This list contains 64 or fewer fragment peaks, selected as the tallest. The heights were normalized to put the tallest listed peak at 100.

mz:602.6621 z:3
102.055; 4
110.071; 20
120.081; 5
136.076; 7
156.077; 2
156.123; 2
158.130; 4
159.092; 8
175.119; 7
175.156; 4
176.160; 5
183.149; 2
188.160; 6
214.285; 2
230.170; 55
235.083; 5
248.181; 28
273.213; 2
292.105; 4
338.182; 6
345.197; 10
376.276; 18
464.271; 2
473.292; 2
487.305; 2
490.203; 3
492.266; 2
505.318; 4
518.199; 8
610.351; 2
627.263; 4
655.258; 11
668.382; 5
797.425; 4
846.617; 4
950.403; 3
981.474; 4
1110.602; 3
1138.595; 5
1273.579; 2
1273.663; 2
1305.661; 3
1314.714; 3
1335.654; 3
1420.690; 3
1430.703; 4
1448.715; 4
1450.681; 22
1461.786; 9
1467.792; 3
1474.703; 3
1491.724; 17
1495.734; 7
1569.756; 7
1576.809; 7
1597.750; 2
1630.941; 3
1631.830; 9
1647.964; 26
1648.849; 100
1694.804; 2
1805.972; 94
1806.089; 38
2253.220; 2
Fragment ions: 376.276 (y1), 505.318 (y2), 668.382 (y3), 797.425 (y4), 1314.714 (y6), 1461.786 (y7), 345.197 (b1), 492.266 (b2), 1138.595 (b5), 1430.703 (b7), 487.305 (y2-H2O), 464.271 (a2), 1110.602 (a5), 1805.972 (p), 102.055 (Imm-E), 120.081 (Imm-F), 136.076 (Imm-Y), 230.170 (tag ion)
Match: [+229.1629]-DFC[+57.0215]K[+229.1629]EYEK[+229.1629]
Chance of being right: 90%
Chemical formula: C73[13C]12H131N14[15N]3O23S
Monoisotopic mass: 1804.9638 Da
Precursor mass error: +0.4 ppm
Share of listed intensity explained: 36%
Bonds covered: 6 of 7
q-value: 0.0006
Species: Homo sapiens
Measured neutral mass: 1804.964 Da

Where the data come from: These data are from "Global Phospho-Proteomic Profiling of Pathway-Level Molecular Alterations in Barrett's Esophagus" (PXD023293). The sample was obtained from Homo sapiens. Experimental condition: material: esophageal biopsy; multiplexed: Barrett's esophagus, paired adjacent normal and non-Barrett's control biopsies. The proteins had been digested by trypsin. Instrument used: Q Exactive HF-X. The software merged each recognised isotope cluster into one peak at charge 1.